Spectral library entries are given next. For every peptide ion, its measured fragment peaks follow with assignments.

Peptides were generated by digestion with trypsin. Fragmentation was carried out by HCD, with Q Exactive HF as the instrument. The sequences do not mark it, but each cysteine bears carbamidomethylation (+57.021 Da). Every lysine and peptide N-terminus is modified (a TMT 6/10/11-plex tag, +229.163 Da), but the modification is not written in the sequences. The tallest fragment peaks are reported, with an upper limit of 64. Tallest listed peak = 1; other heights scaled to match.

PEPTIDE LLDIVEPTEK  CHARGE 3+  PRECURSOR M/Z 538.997
102.055 0.13 [E immonium]; 119.086 0.02; 120.081 0.06; 136.076 0.02; 155.082 0.02;
170.045 0.02; 171.092 0.03; 171.113 0.17 [internal PT-CO]; 173.150 0.03; 175.119 0.07;
176.160 0.03; 181.097 0.11 [internal PT-H2O]; 185.092 0.02; 186.153 0.02; 187.108 0.02;
188.160 0.04; 189.164 0.05; 190.167 0.05; 199.108 0.10 [internal PT]; 201.123 0.03 [internal LD-CO];
203.103 0.03 [internal TE-CO]; 209.092 0.05 [internal EP-H2O]; 213.087 0.03 [internal TE-H2O]; 227.103 0.02 [internal EP]; 229.118 0.03 [internal LD];
229.167 0.02; 230.170 0.62 [cleaved tag]; 231.098 0.02 [internal TE]; 248.181 0.18; 264.155 0.06;
287.192 0.02; 310.140 0.02; 313.244 0.02; 315.260 0.07 [a1]; 329.239 0.03;
343.208 0.02 [y4-H2O 2+]; 343.254 0.14 [b1]; 345.197 0.03; 352.213 0.08 [y4 2+]; 358.265 0.02 [y1-H2O];
375.272 0.02; 376.276 0.54 [y1]; 386.260 0.04; 415.251 0.02; 428.343 0.02 [a2];
444.293 0.03; 456.338 0.07 [b2]; 487.308 0.09 [y2-H2O]; 505.318 0.26 [y2]; 506.282 0.03;
533.329 0.05; 559.321 0.03; 570.363 0.05; 571.366 1.00 [b3]; 588.357 0.03 [y3-H2O];
604.367 0.03; 606.366 0.30 [y3]; 616.351 0.13; 656.454 0.03 [a4]; 684.449 0.31 [b4];
685.409 0.02 [y4-H2O]; 703.419 0.12 [y4]; 783.518 0.06 [b5]; 912.562 0.03 [b6]
Assignment confidence: 0.99

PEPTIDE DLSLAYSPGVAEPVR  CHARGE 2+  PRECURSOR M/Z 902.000
110.072 0.04; 115.087 0.04; 116.071 0.05; 136.076 0.06 [Y immonium]; 155.082 0.08;
158.093 0.08 [y1-NH3]; 159.092 0.04; 169.134 0.09; 173.150 0.07; 175.119 0.27 [y1];
176.160 0.08; 183.150 0.05; 186.153 0.08; 188.160 0.12; 197.129 0.07;
213.087 0.05; 214.107 0.05; 227.103 0.04; 229.167 0.05; 230.170 1.00 [cleaved tag];
247.197 0.04; 248.181 0.08; 254.150 0.06 [internal PGV]; 273.212 0.14; 281.113 0.05;
284.124 0.04; 285.145 0.04; 331.218 0.06; 341.146 0.14; 345.197 0.49 [b1];
354.214 0.12 [y3-NH3]; 359.213 0.12; 371.240 0.21 [y3]; 376.276 0.30; 388.255 0.05;
416.250 0.07; 430.286 0.08 [a2]; 440.215 0.05; 454.230 0.04 [internal PGVAE]; 458.281 0.20 [b2];
472.298 0.05; 473.329 0.43; 489.360 0.12; 517.319 0.04 [a3]; 527.303 0.09 [b3-H2O];
545.314 0.22 [b3]; 571.366 0.04; 618.309 0.17; 630.403 0.07 [a4]; 640.387 0.07 [b4-H2O];
658.397 0.15 [b4]; 675.330 0.07; 729.435 0.16 [b5]; 746.403 0.06; 774.399 0.06;
824.463 0.08 [y8]; 892.498 0.07 [b6]; 911.495 0.05 [y9]; 979.531 0.06 [b7]; 1029.511 0.06;
1074.558 0.05 [y10]; 1145.594 0.04 [y11]; 1185.599 0.06; 1409.617 0.04
Assignment confidence: 0.99

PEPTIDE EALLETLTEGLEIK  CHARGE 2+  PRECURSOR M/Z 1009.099
110.072 0.16; 115.087 0.05; 120.081 0.15; 136.076 0.11; 141.102 0.07;
155.082 0.07; 159.092 0.04; 167.082 0.05; 169.097 0.13; 169.134 0.08;
171.113 0.05; 173.150 0.05; 175.119 0.09; 176.160 0.07; 186.153 0.06;
188.160 0.10; 197.129 0.09; 211.144 0.04; 212.104 0.04; 213.087 0.06;
228.134 0.05; 230.171 1.00 [cleaved tag]; 240.135 0.09; 248.181 0.06; 251.150 0.06;
258.091 0.05; 269.161 0.08; 313.176 0.06; 315.260 0.10; 319.107 0.04;
326.172 0.07; 331.218 0.16 [a1]; 337.197 0.06; 343.255 0.15; 354.177 0.05;
359.213 0.37 [b1]; 376.276 0.57 [y1]; 381.721 0.19; 402.255 0.10 [a2]; 417.240 0.19;
430.250 0.43 [b2]; 442.323 0.06; 452.758 0.15; 463.308 0.07; 489.360 0.15 [y2];
502.293 0.05; 515.340 0.08 [a3]; 520.330 0.11; 543.334 0.34 [b3]; 556.366 0.12;
618.403 0.06 [y3]; 656.419 0.17 [b4]; 659.393 0.07; 669.450 0.06; 691.398 0.08;
716.414 0.13; 740.487 0.09; 762.436 0.08; 785.462 0.11 [b5]; 788.509 0.08 [y5];
833.475 0.04; 868.498 0.05 [b6-H2O]; 886.508 0.07 [b6]; 904.508 0.08
Assignment confidence: 0.99